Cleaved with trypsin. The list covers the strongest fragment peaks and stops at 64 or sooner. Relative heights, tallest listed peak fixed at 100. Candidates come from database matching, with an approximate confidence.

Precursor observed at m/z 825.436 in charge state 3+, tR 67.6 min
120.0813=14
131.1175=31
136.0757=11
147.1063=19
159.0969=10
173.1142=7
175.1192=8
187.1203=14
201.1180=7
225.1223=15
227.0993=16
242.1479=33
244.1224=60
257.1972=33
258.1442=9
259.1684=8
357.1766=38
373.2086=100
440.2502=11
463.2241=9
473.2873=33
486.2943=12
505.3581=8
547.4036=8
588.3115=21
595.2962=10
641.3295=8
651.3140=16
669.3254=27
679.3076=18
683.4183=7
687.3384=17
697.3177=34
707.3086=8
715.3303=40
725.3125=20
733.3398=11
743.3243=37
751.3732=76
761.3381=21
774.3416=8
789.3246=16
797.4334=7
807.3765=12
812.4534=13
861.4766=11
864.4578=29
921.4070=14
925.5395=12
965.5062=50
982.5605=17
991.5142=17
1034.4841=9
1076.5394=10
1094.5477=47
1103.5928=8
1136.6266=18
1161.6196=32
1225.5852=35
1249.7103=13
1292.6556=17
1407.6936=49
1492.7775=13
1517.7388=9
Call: TGKPLSVELGPGLMETIYDGIQR (0.99)
Formula: C109H180N28O35S
Monoisotopic mass: 2473.2887 Da
Intensity explained: 31%
Cleavages seen: 13 of 22
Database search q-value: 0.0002
Residues the ladder does not order: T1-V7, P11-G12, G20-Q22
Explained peaks:
- Y immonium, 136.08
- y1, 175.12
- y4, 473.29
- y5, 588.31
- b7, 683.42
- y6, 751.37
- b8, 812.45
- y7, 864.46
- b9, 925.54
- y8, 965.51
- b10, 982.56
- y9-H2O, 1076.54
- y9, 1094.55
- b12, 1136.63
- y10, 1225.59
- b13, 1249.71
- b15-NH3, 1492.78